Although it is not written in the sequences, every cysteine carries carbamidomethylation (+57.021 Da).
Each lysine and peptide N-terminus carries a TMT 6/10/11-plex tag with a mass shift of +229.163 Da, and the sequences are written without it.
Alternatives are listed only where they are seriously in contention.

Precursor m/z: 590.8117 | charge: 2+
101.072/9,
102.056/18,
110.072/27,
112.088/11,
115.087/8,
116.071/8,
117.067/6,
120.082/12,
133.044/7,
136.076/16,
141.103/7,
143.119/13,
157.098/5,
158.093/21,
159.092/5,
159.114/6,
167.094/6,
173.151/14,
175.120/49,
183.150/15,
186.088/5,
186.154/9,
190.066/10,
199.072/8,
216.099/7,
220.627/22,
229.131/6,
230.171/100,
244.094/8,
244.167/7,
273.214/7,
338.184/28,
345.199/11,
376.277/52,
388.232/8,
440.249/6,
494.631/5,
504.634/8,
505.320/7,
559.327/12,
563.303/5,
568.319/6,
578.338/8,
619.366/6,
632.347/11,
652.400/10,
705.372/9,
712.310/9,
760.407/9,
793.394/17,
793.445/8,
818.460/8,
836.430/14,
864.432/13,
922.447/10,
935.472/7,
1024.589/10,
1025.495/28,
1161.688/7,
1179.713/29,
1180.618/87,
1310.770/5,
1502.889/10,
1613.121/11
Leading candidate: DFATEAAAR
Est. probability: 0.99
Mods: only the fixed ones
Chemical formula: C48[13C]4H82N13[15N]O17
Error: +0.1 ppm
Explained intensity: 41%
Neutral mass: 1179.609 Da
Order taken from the database: F2-A3, T4-E5
What each peak is:
102.056 → imm E
112.088 → imm R-NH3
120.082 → imm F
158.093 → y1-NH3
175.120 → y1
229.131 → y2-NH3
230.171 → cleaved tag
345.199 → b1
388.232 → y4
563.303 → b3
793.394 → b5
836.430 → y8
864.432 → b6
935.472 → b7
1180.618 → parent

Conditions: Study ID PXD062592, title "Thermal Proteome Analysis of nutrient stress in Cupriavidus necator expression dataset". The sample was sourced from Cupriavidus necator H16. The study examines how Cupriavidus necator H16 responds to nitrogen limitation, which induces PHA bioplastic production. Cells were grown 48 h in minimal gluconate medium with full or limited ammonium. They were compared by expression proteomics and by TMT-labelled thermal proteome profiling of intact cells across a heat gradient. Recorded for this sample: strain: H16; material: cells. Proteolysis was carried out with trypsin. Run on Q Exactive. Peaks come from MaxQuant's processed lists, in which most multiply charged fragments are given as 1+.